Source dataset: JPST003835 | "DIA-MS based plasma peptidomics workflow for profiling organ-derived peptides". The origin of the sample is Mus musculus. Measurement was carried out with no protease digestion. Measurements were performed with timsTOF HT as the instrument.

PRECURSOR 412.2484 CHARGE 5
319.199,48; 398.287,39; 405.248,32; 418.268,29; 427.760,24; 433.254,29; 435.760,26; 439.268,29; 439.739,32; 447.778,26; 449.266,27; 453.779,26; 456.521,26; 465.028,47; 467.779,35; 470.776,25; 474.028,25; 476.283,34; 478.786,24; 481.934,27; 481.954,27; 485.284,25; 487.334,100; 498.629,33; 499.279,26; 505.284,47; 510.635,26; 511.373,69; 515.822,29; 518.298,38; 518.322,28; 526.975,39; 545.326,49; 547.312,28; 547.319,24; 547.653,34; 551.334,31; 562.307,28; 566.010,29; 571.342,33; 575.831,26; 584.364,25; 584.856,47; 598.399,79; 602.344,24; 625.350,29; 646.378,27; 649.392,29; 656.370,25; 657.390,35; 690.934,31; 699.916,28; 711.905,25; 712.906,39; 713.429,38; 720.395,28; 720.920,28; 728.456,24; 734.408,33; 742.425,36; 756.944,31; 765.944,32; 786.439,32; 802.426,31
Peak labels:
319.199  y3
418.268  y4
515.822  y9 2+
657.390  y16 3+
598.399  b5
712.906  b11 2+
547.319  b13 3+
575.831  y10-NH3 2+
505.284  b8-H2O 2+
547.653  b13 3+ iso1
What it could be:
- SLRLKEYHRLQSKVTAK, probability 90%
Theoretical neutral mass: 2056.1905 Da; Bonds covered: 6 of 16; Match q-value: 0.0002; Residues whose order the peaks leave open: L2-K5, E6-H8, R9-Q11, S12-K13, T15-K17